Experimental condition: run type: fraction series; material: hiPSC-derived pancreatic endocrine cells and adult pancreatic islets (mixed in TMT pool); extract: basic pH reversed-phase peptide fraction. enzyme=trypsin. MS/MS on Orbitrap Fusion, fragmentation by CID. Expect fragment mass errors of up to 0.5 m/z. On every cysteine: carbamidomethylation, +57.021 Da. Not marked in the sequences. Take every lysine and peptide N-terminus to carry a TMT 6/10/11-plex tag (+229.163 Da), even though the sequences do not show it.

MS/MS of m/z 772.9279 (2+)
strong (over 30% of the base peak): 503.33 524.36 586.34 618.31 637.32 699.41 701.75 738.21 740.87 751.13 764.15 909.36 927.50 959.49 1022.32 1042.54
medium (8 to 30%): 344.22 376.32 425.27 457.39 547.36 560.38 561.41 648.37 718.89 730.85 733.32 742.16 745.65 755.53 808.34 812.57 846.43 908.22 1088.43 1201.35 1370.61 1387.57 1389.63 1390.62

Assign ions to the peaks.
503.33 = y4, 618.31 = y5, 733.32 = y6, 846.43 = y7, 959.49 = y8, 1088.43 = y9, 344.22 = b1, 457.39 = b2, 586.34 = b3, 699.41 = b4, 812.57 = b5, 927.50 = b6, 1042.54 = b7, 1370.61 = b10, 764.15 = parent-18(2+)

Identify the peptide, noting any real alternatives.
NLEILDDTVQR, probability 99%

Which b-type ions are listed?
b1, b2, b3, b4, b5, b6, b7 and b10.